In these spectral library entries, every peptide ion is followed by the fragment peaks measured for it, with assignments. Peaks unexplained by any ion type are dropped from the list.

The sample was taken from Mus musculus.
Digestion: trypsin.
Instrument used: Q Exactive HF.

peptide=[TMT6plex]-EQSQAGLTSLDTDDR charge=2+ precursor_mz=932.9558
158.0924 = 1136 y1-NH3
175.1190 = 8228 y1
217.0816 = 285 internal DT
230.1701 = 5620 whole tag
273.1188 = 1986 y2-NH3
290.1454 = 10000 y2
331.2173 = 2241 a1
332.1084 = 358 internal DTD
359.2122 = 4346 b1
459.2757 = 984 a2
487.2706 = 2617 b2
506.2198 = 4539 y4
546.3073 = 912 a3
574.3030 = 2242 b3
604.2209 = 308 y5-NH3
621.2476 = 463 y5
674.3669 = 1113 a4
684.3508 = 321 b4-H2O
702.3620 = 2695 b4
773.3976 = 1895 b5
830.4200 = 3567 b6
915.5076 = 509 a7
922.4082 = 339 y8
943.5046 = 1097 b7
1092.5154 = 1267 y10
1378.6422 = 936 y13
Assignment confidence: 0.99

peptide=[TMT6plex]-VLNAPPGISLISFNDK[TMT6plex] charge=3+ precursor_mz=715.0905
120.0811 = 2932 imm F
173.1287 = 370 internal IS-CO
201.1237 = 461 internal IS
207.1131 = 629 internal SF-CO
230.1704 = 8018 whole tag
235.1077 = 359 internal SF
252.1343 = 1146 internal PPG
301.2436 = 1013 a1
314.2050 = 468 internal ISL
329.2387 = 1519 b1
365.2184 = 533 internal PPGI
376.2756 = 5889 y1
442.3226 = 1549 b2
452.2502 = 501 internal PPGIS
491.3032 = 1198 y2
556.3663 = 4946 b3
599.4092 = 1588 a4
605.3468 = 1681 y3
627.4033 = 10000 b4
724.4561 = 511 b5
752.4136 = 462 y4
839.4473 = 2386 y5
878.5285 = 1807 b7
952.5325 = 457 y6
1060.6361 = 478 b9-H2O
1078.6467 = 529 b9
Assignment confidence: 0.99

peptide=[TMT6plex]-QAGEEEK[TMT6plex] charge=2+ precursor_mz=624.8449
230.1700 = 10000 whole tag
330.2330 = 1524 a1
358.2281 = 2932 b1
376.2749 = 1763 y1
429.2653 = 622 b2
487.3056 = 360 y2-H2O
505.3178 = 1052 y2
587.3343 = 324 a4
615.3297 = 1056 b4
744.3712 = 883 b5
820.4240 = 682 y5
873.4135 = 651 b6
891.4608 = 788 y6
Assignment confidence: 0.98

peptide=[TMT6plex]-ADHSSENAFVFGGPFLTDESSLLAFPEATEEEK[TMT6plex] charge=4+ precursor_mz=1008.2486
120.0811 = 2625 imm F
199.1076 = 537 internal PE-CO
227.1027 = 1284 internal PE
230.1704 = 3923 whole tag
376.2760 = 2393 y1
485.7247 = 5190 b7++
505.3185 = 797 y2
512.2384 = 472 b8-H2O++
521.2435 = 10000 b8++
553.2933 = 442 b3
594.7776 = 4629 b9++
634.3608 = 1876 y3
644.3117 = 2006 b10++
727.3587 = 547 b5
746.3558 = 441 b12++
763.4034 = 776 y4
774.8671 = 2246 b13++
864.4519 = 783 y5
935.4882 = 778 y6
970.4415 = 703 b7
1041.4800 = 689 b8
1161.5839 = 4355 y8
1188.5514 = 1482 b9
1287.6183 = 778 b10
1308.6537 = 576 y9
Assignment confidence: 0.99